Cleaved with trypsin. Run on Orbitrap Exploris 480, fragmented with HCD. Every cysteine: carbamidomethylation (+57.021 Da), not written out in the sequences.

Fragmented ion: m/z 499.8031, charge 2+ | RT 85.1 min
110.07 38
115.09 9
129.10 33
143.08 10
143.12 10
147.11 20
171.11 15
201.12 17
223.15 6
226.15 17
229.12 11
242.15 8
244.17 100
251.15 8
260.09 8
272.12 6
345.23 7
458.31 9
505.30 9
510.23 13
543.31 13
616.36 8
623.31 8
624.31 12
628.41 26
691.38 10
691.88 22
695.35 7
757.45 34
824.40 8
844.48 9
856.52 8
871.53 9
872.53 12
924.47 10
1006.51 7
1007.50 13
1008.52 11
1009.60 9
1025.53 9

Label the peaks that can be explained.
115.09 a2+; 143.08 b2+; 242.15 b3+; 345.23 y3+; 458.31 y4+; 628.41 y6+; 757.45 y7+; 856.52 y8+

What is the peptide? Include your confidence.
- AAVEGILGIR (secure)

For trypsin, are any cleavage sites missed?
Zero.

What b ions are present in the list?
b2 and b3.